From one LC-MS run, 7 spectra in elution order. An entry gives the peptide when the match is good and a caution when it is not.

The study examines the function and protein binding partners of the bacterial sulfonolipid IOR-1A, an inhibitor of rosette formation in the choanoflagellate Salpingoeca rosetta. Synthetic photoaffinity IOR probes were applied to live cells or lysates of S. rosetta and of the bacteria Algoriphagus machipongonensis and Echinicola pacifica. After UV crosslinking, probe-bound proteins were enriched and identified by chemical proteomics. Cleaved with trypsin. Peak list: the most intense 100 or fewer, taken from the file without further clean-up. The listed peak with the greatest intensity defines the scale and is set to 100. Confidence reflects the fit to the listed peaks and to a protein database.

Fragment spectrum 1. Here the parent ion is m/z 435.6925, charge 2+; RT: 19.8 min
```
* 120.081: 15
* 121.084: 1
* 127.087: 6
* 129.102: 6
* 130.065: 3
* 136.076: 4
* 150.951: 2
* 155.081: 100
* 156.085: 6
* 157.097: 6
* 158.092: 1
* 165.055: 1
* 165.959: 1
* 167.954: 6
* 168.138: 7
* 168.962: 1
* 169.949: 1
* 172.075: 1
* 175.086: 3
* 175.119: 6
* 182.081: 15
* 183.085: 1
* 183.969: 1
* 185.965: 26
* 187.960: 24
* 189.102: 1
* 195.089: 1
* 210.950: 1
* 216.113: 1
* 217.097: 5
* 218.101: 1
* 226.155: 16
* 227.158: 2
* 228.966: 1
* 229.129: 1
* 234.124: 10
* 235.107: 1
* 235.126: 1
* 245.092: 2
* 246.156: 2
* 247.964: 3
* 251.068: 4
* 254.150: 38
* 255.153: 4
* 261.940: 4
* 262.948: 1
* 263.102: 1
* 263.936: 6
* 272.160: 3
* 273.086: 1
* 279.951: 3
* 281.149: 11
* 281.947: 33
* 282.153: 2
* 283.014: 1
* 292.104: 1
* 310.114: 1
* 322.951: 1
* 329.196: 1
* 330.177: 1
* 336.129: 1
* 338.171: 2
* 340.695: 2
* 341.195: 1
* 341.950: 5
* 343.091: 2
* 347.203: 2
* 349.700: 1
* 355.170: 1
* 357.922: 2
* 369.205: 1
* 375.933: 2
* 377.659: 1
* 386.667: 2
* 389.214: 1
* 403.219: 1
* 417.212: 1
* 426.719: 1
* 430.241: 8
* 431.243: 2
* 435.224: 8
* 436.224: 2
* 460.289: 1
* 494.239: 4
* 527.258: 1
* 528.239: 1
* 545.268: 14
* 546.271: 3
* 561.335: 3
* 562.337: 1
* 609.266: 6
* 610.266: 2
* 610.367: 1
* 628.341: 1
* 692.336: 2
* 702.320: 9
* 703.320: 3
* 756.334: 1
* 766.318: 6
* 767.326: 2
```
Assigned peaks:
175.119: y1+
246.156: y2+
347.203: y3+
494.239: y4+
609.266: y5+
756.334: y6+
158.092: y1-NH3+
229.129: y2-NH3+
329.196: y3-H2O+
330.177: y3-NH3+
430.241: y4-CH4SO+
545.268: y5-CH4SO+
692.336: y6-CH4SO+
245.092: b2-NH3+
234.124: a2+
120.081: imm(F)
121.084: imm(F) isotope
235.126: a2+ isotope
431.243: y4-CH4SO+ isotope
546.271: y5-CH4SO+ isotope
610.266: y5+ isotope
Candidate sequences: {"NFDM[Oxidation]TAR": "90%"}
Mods: oxidation on M4 | Elemental formula: C35H55N11O13S | Neutral mass: 869.370 Da

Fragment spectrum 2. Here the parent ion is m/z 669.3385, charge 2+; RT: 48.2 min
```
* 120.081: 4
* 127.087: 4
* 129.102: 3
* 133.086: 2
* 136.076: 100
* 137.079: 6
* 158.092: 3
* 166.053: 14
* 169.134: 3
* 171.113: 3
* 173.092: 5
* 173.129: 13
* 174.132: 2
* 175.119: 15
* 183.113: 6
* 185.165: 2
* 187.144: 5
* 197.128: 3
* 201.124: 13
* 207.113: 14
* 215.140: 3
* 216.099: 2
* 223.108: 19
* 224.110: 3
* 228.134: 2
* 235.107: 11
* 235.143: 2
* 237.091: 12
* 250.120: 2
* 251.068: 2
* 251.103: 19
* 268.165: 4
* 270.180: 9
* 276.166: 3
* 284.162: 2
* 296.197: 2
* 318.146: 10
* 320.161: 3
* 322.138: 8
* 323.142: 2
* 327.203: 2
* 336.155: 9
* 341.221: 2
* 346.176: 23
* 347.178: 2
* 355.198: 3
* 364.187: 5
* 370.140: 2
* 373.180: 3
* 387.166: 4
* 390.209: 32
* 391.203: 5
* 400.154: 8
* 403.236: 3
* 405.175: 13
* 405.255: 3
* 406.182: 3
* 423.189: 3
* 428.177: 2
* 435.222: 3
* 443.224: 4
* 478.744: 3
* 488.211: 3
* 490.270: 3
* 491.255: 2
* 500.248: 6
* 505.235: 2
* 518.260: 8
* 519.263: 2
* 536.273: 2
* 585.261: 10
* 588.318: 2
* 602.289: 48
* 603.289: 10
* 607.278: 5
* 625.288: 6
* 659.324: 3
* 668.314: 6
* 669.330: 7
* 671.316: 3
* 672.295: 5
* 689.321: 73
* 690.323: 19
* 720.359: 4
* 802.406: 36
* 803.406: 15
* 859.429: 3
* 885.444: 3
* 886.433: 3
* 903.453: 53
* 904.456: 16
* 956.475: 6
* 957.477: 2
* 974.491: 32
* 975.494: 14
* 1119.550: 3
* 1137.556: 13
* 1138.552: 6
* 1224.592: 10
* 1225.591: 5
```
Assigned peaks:
175.119: y1+
276.166: y2+
390.209: y3+
505.235: y4+
602.289: y5+
689.321: y6+
802.406: y7+
903.453: y8+
974.491: y9+
1137.556: y10+
1224.592: y11+
201.124: b2+
364.187: b3+
435.222: b4+
536.273: b5+
158.092: y1-NH3+
373.180: y3-NH3+
488.211: y4-NH3+
585.261: y5-NH3+
671.316: y6-H2O+
672.295: y6-NH3+
885.444: y8-H2O+
886.433: y8-NH3+
443.224: y8-H2O++
956.475: y9-H2O+
478.744: y9-H2O++
1119.550: y10-H2O+
183.113: b2-H2O+
346.176: b3-H2O+
518.260: b5-H2O+
173.129: a2+
173.092: internal-AT
187.144: internal-TL-CO
197.128: internal-TL-H2O
207.113: internal-YA-CO
215.140: internal-TL
216.099: internal-NT
223.108: internal-SY-CO
235.107: internal-YA
251.103: internal-SY
318.146: internal-YAT-H2O
322.138: internal-SYA
336.155: internal-YAT
423.189: internal-SYAT
428.177: internal-PDNT
136.076: imm(Y)
137.079: imm(Y) isotope
174.132: a2+ isotope
224.110: internal-SY-CO isotope
323.142: internal-SYA isotope
347.178: b3-H2O+ isotope
519.263: b5-H2O+ isotope
603.289: y5+ isotope
690.323: y6+ isotope
803.406: y7+ isotope
904.456: y8+ isotope
957.477: y9-H2O+ isotope
975.494: y9+ isotope
1138.552: y10+ isotope
1225.591: y11+ isotope
Candidate sequences: {"ISYATLSPDNTR": "99%"}
Mods: none | Elemental formula: C57H92N16O21 | From protein: Peptidase S9 (pepX1, A0A918PU01) | Protein positions: 141-152 | Taxon: Echinicola pacifica | Neutral mass: 1336.662 Da

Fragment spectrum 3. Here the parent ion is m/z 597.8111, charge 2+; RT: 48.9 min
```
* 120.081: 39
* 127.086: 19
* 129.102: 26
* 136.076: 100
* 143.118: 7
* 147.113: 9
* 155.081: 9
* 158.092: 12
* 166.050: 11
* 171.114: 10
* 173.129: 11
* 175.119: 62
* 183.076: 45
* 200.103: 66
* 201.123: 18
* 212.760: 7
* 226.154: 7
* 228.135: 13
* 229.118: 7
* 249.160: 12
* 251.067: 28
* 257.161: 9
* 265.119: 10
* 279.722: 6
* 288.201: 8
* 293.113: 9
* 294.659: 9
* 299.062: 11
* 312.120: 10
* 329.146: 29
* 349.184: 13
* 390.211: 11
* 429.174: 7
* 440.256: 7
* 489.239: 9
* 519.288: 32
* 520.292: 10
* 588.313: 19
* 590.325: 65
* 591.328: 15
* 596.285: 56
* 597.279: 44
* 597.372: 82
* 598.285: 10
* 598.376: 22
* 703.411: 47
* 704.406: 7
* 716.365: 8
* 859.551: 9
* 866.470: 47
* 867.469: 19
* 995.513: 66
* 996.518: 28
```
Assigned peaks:
175.119: y1+
349.184: y3+
519.288: y5+
590.325: y6+
703.411: y7+
866.470: y8+
995.513: y9+
200.103: b2+
329.146: b3+
158.092: y1-NH3+
183.076: b2-NH3+
312.120: b3-NH3+
143.118: internal-GL-CO
171.114: internal-GL
173.129: internal-LS-CO
201.123: internal-LS
265.119: internal-EY-CO
293.113: internal-EY
136.076: imm(Y)
520.292: y5+ isotope
591.328: y6+ isotope
867.469: y8+ isotope
996.518: y9+ isotope
Candidate sequences: {"AQEYLAGLSSR": "98%"}
Mods: none | Elemental formula: C51H83N15O18 | From protein: Acyl-ACP desaturase (GCM10007049_13630, A0A918UNB2) | Protein positions: 302-312 | Taxon: Echinicola pacifica | Neutral mass: 1193.608 Da

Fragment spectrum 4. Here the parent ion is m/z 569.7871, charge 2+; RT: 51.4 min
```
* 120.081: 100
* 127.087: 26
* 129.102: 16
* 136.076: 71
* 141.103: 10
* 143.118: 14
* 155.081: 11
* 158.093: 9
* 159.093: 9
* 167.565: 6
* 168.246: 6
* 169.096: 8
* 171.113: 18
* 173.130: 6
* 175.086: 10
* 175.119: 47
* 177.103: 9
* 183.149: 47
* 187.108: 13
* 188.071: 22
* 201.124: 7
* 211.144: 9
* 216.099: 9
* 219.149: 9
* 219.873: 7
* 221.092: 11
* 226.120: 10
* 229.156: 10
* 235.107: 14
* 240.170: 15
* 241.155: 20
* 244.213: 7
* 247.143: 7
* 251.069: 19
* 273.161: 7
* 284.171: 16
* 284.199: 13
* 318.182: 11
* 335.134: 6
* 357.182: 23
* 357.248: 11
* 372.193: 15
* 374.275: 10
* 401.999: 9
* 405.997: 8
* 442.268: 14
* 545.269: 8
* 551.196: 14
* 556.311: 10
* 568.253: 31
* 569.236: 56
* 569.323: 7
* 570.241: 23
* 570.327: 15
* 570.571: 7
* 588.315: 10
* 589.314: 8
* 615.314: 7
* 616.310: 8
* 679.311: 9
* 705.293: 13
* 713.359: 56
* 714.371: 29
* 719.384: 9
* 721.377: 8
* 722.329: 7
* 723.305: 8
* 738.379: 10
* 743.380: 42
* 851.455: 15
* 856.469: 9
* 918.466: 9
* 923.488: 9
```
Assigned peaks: nothing assigned
Candidate sequences: unassigned
Neutral mass: 1137.560 Da

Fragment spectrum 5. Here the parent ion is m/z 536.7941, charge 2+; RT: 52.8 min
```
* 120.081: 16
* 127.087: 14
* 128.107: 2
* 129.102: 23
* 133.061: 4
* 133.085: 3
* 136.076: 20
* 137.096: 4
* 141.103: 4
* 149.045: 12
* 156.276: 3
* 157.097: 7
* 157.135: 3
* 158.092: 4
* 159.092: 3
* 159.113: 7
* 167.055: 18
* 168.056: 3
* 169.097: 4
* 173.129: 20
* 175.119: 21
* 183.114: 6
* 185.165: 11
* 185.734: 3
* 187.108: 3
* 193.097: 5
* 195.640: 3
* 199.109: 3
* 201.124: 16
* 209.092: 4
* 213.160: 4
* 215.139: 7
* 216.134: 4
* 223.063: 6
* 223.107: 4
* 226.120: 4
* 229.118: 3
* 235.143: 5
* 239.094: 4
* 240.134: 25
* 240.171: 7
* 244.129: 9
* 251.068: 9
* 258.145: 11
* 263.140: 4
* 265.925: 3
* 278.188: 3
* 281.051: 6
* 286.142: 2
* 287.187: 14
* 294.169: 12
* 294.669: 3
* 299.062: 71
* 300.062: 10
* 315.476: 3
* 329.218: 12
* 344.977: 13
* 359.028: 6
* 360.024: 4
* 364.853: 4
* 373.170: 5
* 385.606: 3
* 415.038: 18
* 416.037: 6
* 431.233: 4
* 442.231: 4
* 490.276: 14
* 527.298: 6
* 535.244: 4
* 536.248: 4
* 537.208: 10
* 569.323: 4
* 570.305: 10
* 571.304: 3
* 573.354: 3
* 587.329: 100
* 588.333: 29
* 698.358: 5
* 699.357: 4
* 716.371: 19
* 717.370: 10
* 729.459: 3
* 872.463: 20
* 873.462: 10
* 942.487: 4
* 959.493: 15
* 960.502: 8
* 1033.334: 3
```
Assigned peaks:
175.119: y1+
490.276: y4+
587.329: y5+
294.169: y5++
716.371: y6+
872.463: y8+
959.493: y9+
201.124: b2+
258.145: b3+
158.092: y1-NH3+
570.305: y5-NH3+
698.358: y6-H2O+
183.114: b2-H2O+
240.134: b3-H2O+
173.129: a2+
129.102: internal-GV-CO
141.103: internal-PA-CO
157.097: internal-GV
169.097: internal-PA
226.120: internal-SGV-H2O
229.118: internal-VE
244.129: internal-SGV
286.142: internal-GVE
373.170: internal-SGVE
120.081: imm(F)
294.669: y5++ isotope
571.304: y5-NH3+ isotope
588.333: y5+ isotope
699.357: y6-H2O+ isotope
717.370: y6+ isotope
873.462: y8+ isotope
960.502: y9+ isotope
Candidate sequences: {"LSGVEPPAFR": "98%"}
Mods: none | Elemental formula: C49H77N13O14 | From protein: DinB family protein (yjoA, A0A918PS00) | Protein positions: 150-159 | Taxon: Echinicola pacifica | Neutral mass: 1071.574 Da

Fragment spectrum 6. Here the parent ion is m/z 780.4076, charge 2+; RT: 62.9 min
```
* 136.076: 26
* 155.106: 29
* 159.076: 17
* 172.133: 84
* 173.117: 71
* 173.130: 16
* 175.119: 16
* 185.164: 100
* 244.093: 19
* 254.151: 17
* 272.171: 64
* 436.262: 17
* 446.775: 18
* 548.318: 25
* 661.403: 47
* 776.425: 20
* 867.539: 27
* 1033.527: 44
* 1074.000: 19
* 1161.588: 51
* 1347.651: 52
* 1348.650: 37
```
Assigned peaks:
175.119: y1+
272.171: y2+
548.318: y4+
661.403: y5+
776.425: y6+
1033.527: y8+
1161.588: y10+
1347.651: y12+
185.164: a2+
244.093: internal-QD
136.076: imm(Y)
1348.650: y12+ isotope
Candidate sequences: {"LVDAGAEQDIYLPR": "99%"}
Mods: none | Elemental formula: C69H110N18O23 | From protein: Peptidase S9 (pepX1, A0A918PU01) | Protein positions: 265-278 | Taxon: Echinicola pacifica | Neutral mass: 1558.801 Da

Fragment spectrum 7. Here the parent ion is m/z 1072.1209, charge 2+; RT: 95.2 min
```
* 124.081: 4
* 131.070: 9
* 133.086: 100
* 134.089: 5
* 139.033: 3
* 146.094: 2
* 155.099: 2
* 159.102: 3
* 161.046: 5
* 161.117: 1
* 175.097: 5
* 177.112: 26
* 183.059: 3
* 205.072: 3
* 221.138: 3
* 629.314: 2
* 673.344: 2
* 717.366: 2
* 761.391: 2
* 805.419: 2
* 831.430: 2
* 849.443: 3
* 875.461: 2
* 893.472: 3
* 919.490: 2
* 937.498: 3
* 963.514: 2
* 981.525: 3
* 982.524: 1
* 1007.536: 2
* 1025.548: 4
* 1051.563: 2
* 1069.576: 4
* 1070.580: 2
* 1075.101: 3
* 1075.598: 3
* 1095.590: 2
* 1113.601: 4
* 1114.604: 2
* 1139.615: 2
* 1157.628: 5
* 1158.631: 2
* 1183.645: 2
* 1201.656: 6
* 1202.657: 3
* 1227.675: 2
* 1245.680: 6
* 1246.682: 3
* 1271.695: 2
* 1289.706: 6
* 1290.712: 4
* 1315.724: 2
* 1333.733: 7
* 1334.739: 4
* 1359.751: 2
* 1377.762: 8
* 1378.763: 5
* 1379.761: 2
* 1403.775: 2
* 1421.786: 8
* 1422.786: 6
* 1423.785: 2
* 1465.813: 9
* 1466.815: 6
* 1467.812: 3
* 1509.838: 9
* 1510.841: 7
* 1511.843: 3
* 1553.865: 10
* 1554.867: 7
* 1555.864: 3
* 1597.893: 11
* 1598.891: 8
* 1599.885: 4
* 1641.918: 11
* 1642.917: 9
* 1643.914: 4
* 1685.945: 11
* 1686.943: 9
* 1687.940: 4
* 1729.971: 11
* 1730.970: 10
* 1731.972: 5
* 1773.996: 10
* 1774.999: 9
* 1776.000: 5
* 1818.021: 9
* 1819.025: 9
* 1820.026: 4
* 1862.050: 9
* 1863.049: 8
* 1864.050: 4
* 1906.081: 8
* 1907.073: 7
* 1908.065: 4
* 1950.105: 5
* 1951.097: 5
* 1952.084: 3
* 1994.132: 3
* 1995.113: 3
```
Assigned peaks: nothing assigned
Candidate sequences: not identified
Neutral mass: 2142.227 Da